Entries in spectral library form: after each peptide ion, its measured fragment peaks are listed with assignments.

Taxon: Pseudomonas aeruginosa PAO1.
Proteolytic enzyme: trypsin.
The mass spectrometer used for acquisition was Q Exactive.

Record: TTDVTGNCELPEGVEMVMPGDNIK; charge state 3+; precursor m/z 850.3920
175.119	12	?
187.107	12	?
199.107	6	internal PE-CO
210.025	6	?
216.098	6	?
227.101	13	internal PE
284.124	22	internal PEG
290.130	10	a3
302.170	6	?
318.127	26	b3
355.196	10	?
374.239	7	y3
383.192	8	internal PEGV
384.149	7	internal PGDN
415.254	8	?
417.196	6	b4
469.241	7	?
497.236	13	internal PGDNI
512.233	28	internal PEGVE
532.271	6	?
546.287	6	y5
625.322	7	y6-H2O
635.318	11	?
643.342	100	y6
646.357	6	?
682.387	21	?
691.863	6	?
774.381	59	y7
808.423	6	?
809.421	11	?
842.422	6	?
873.450	30	y8
885.467	6	?
903.501	9	?
904.337	6	b9-NH3
921.352	9	b9
939.462	6	?
940.458	12	?
941.462	12	?
999.416	6	?
1004.484	20	y9
1005.501	7	?
1016.437	13	b10-H2O
1017.418	11	b10-NH3
1017.569	6	?
1032.504	6	?
1034.447	25	b10
1053.546	6	?
1054.536	8	?
1071.528	8	?
1074.567	37	?
1133.524	21	y10
1140.579	12	?
1141.574	16	?
1173.634	29	?
1268.630	22	?
1269.628	39	?
1286.712	9	?
1289.622	7	y12
1317.555	8	b13
1382.714	6	?
1485.724	6	?
1515.723	9	y14
1545.685	7	b15
Assignment confidence: 99%